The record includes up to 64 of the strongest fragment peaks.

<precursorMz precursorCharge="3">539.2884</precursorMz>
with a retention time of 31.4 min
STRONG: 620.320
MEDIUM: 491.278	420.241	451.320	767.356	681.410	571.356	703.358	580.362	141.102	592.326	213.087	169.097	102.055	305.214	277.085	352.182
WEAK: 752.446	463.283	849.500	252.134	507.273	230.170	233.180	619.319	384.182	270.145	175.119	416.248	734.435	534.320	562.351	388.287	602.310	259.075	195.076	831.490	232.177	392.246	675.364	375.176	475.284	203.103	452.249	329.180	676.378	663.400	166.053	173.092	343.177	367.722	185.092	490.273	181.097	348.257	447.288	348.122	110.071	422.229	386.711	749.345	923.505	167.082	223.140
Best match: [TMTpro]-DAEM[Oxidation]PATEK[TMTpro]
ID confidence: very high, 99%
PTMs: a TMTpro tag on the N-terminus, oxidation on M4 and a TMTpro tag on K9
Calculated monoisotopic mass: 1614.8420 Da
Error: +0.8 ppm
Share of listed intensity explained: 77%
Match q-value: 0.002
Protein match: Filamin-A (FLNA, P21333)
Protein's organism: Homo sapiens
Order not shown by the fragments: none
Ion assignments:
620.320	b3
491.278	b2
420.241	b1
451.320	y1
767.356	b4
681.410	y3
703.358	b4-CH4SO
580.362	y2
141.102	int(PA-CO)
592.326	a3
169.097	int(PA)
102.055	Imm-E
305.214	intact tag
277.085	int(EM[Oxidation])
752.446	y4
463.283	a2
849.500	y5
252.134	int(PAT-H2O)
270.145	int(PAT)
416.248	y5-H2O++
734.435	y4-H2O
562.351	y2-H2O
602.310	b3-H2O
259.075	int(EM[Oxidation]-H2O)
831.490	y5-H2O
392.246	a1
663.400	y3-H2O
173.092	int(AT)
367.722	y4-H2O++
348.122	int(AEM[Oxidation])
749.345	b4-H2O

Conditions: In terms of species, the sample is from Homo sapiens. Conditions of this sample: strain: HEK293; material: cells; fraction: 2. enzyme=trypsin. The instrument in this experiment was Q Exactive; ions were fragmented by HCD.